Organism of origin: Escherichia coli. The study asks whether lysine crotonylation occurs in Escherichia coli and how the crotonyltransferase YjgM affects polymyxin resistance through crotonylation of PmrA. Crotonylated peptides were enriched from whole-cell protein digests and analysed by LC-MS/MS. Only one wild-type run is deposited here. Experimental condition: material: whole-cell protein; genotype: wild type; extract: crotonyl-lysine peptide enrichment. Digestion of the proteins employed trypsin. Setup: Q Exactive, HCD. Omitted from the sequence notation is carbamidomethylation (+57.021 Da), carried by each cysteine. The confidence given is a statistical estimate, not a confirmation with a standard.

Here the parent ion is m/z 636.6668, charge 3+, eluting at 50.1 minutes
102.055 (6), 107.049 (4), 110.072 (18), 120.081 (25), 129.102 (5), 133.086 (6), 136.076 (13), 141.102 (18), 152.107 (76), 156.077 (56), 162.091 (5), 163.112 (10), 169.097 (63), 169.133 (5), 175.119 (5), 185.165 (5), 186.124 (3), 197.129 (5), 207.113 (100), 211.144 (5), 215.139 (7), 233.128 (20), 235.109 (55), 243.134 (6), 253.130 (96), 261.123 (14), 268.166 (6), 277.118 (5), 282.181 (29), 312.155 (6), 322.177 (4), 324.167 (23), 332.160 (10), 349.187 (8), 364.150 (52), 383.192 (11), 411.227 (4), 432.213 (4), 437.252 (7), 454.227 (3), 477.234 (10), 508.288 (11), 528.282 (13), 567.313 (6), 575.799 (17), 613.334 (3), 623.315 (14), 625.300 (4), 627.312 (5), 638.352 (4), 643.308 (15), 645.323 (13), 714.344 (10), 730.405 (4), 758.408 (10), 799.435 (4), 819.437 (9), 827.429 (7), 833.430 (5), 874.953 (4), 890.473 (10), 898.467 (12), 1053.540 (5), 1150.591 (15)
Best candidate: SFELPALPYAK[+68.0262]DALAPH
Reliability: highly likely
Other possibilities: none in contention
Molecular formula: C91H134N20O25
Theoretical neutral mass: 1906.9829 Da
Share of listed intensity explained: 80%
Bond coverage: 14 of 16
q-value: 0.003
Protein match: Superoxide dismutase [Fe] (sodB, P0AGD5)
Termini: one end was not made by the enzyme
Residues the ladder does not order: S1-F2, P5-A6
Annotated peaks:
102.055 → imm(E)
110.072 → imm(H)
120.081 → imm(F)
136.076 → imm(Y)
141.102 → int. PA-CO
156.077 → y1
169.097 → int. PA
207.113 → a2
211.144 → int. LP
215.139 → int. EL-CO
233.128 → int. PY-CO
235.109 → b2
243.134 → int. EL
253.130 → y2
261.123 → int. PY
268.166 → int. AK[+68.0262]
277.118 → int. FE
282.181 → int. LPA
312.155 → int. K[+68.0262]D
324.167 → y3
332.160 → int. PYA
364.150 → b3
383.192 → int. AK[+68.0262]D
437.252 → y4
454.227 → int. AK[+68.0262]DA
477.234 → b4
508.288 → y5
528.282 → int. PYAK[+68.0262]
575.799 → y10++
613.334 → int. PALPYA
623.315 → y6
627.312 → b6-H2O
643.308 → int. PYAK[+68.0262]D
645.323 → b6
714.344 → int. PYAK[+68.0262]DA
758.408 → b7
819.437 → y7
890.473 → y8
1053.540 → y9
1150.591 → y10